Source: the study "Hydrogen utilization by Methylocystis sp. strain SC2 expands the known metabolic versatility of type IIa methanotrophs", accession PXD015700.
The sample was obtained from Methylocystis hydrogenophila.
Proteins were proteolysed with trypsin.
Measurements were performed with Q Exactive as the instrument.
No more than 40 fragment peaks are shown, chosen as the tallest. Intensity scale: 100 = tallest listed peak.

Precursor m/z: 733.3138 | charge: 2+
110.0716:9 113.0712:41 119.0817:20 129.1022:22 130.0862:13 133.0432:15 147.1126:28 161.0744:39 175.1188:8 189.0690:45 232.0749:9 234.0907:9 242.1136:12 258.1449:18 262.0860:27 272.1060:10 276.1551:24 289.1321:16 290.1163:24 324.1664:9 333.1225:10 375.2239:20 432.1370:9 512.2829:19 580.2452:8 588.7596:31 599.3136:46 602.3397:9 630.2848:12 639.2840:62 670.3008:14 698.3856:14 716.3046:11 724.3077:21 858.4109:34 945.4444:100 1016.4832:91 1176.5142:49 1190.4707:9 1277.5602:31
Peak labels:
945.4444,y8
1016.4832,y9
639.2840,y11^2
1176.5142,y10
599.3136,y5
189.0690,b2
161.0744,a2
858.4109,y7
1277.5602,y11
588.7596,y10^2
147.1126,y1
262.0860,int. TC(+57.02)
276.1551,y2
290.1163,b3
129.1022,y1-H2O
724.3077,precursor-H2O^2
375.2239,y3
512.2829,y4
258.1449,y2-H2O
133.0432,Imm-C(cam)
698.3856,y6
130.0862,y1-NH3
630.2848,y11-H2O^2
272.1060,b3-H2O
333.1225,int. TC(+57.02)A
432.1370,b4-H2O
232.0749,int. C(+57.02)A
1190.4707,b11
110.0716,Imm-H
324.1664,int. VSH
234.0907,int. TC(+57.02)-CO
580.2452,y10-NH3^2
Call: GMTC(+57.02)ASC(+57.02)VSHVEK (99%)
Modified residues: carbamidomethylation on C4 and carbamidomethylation on C7 | Formula: C57H96N18O21S3 | Precursor error: -2.0 ppm | Bond coverage: 11 of 12 | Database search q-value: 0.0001 | Observed mass: 1464.613 Da